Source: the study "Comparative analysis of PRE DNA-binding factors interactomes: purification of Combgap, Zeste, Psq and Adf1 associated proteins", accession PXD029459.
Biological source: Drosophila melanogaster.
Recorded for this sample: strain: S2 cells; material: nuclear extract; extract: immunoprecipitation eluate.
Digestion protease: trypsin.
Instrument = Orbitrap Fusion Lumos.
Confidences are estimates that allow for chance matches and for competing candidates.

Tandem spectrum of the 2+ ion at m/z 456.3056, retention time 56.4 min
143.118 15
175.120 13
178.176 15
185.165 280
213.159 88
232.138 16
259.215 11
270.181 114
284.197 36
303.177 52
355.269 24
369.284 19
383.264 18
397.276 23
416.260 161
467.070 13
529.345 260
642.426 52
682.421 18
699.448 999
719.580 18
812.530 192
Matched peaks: y1 (175.120); a2 (185.165); b2 (213.159); y2 (232.138); b3 (270.181); int(LGL) (284.197); y3 (303.177); a4 (355.269); b4 (383.264); y4 (416.260); y5 (529.345); y6 (642.426); y7-NH3 (682.421); y7 (699.448); y8 (812.530)
Leading candidate: VLGLLLAGR
Match confidence: very strong
Lower-ranked matches: n/a
Modifications: none
Chemical formula: C42H78N12O10
Calculated monoisotopic mass: 910.5964 Da
Precursor error: +0.3 ppm
Backbone bonds with an ion: 8 of 8
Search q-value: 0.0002
Species: Drosophila melanogaster